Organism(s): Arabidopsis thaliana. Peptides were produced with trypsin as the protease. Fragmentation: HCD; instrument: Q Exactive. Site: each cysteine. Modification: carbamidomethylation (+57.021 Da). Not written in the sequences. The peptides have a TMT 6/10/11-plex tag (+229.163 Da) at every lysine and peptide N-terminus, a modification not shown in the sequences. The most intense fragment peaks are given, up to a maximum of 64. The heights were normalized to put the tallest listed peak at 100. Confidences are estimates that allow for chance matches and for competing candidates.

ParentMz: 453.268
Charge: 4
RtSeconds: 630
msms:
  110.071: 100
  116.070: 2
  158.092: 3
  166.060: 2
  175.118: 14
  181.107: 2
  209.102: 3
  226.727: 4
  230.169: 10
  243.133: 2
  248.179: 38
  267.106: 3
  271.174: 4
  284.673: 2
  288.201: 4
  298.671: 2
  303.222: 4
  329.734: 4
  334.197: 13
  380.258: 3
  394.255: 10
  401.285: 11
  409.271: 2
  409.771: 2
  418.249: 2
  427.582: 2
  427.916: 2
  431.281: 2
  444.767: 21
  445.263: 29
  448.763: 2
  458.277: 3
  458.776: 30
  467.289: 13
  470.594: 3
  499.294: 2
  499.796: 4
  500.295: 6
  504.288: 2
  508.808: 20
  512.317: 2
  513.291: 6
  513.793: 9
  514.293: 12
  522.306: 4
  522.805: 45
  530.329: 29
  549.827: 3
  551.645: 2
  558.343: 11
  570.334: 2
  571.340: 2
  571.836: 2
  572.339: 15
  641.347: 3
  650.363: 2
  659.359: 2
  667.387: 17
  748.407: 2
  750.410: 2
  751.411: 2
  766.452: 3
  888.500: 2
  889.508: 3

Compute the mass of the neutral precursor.
A neutral mass of 1809.043 Da follows from (m/z − 1.00728) × 4.

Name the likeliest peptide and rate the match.
  AKEEQVHELIR [firm, 99%]

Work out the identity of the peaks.
110.071 (immonium H) | 158.092 (y(1)-17) | 175.118 (y(1)) | 230.169 (whole tag) | 243.133 (internal EL) | 267.106 (internal HE) | 271.174 (y(2)-17) | 288.201 (y(2)) | 329.734 (b(2)(2+)) | 334.197 (y(5)(2+)) | 394.255 (b(3)(2+)) | 401.285 (y(3)) | 427.582 (b(7)(3+)) | 427.916 (b(7)(3+) M+1) | 448.763 (precursor-18(4+)) | 458.776 (b(4)(2+)) | 470.594 (b(8)(3+)) | 512.317 (y(4)-18) | 514.293 (b(5)-17(2+)) | 522.805 (b(5)(2+)) | 530.329 (y(4)) | 572.339 (b(6)(2+)) | 650.363 (y(5)-17) | 667.387 (y(5)) | 766.452 (y(6))

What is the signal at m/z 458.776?
The signal at m/z 458.776 corresponds to b(4)(2+), namely the first 4 residues (AKEE), charge 2+.